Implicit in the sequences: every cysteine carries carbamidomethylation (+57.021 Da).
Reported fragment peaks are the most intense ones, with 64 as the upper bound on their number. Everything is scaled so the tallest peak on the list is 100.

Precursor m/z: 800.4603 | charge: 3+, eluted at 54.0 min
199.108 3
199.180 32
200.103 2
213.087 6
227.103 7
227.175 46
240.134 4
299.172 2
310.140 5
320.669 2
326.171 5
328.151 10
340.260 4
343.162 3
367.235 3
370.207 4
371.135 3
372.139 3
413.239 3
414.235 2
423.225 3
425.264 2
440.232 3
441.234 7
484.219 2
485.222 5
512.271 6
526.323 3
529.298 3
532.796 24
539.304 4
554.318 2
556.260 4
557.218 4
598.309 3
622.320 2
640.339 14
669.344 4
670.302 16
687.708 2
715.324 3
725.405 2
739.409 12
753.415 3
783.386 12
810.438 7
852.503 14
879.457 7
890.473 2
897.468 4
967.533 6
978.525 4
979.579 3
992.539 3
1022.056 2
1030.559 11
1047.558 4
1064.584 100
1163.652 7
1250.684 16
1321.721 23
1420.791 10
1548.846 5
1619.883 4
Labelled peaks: 199.108 internal PE-CO | 199.180 a2 | 200.103 internal AQ | 213.087 internal PD | 227.103 internal PE | 227.175 b2 | 299.172 internal AQV | 310.140 internal PET-H2O | 326.171 internal PDL | 328.151 internal PET | 340.260 b3 | 370.207 internal AQVA | 414.235 internal TLAQ | 425.264 y3 | 441.234 internal LPET | 512.271 internal PETLA | 532.796 y9^2 | 539.304 y4 | 810.438 y15^2 | 852.503 y7 | 967.533 y8 | 979.579 b9 | 1030.559 y19^2 | 1047.558 y9-NH3 | 1064.584 y9 | 1163.652 y10 | 1250.684 y11 | 1321.721 y12 | 1420.791 y13 | 1548.846 y14 | 1619.883 y15
Possible peptides: {"LLLPETLAQVASVPDLVTNHLR": 0.99}
Modifications: none
Formula: C108H183N29O32
Precursor mass error: +0.3 ppm
Explained intensity: 72%
Organism: Chaetomium thermophilum
Measured neutral mass: 2398.359 Da
Residues whose order the peaks leave open: P4-L7, L16-T18, H20-R22

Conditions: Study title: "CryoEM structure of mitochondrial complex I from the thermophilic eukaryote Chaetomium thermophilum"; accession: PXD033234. The sample was prepared from Thermochaetoides thermophila. Experimental condition: material: purified mitochondrial complex I. Enzyme used for proteolysis: trypsin. Instrument: Orbitrap Fusion Lumos, HCD.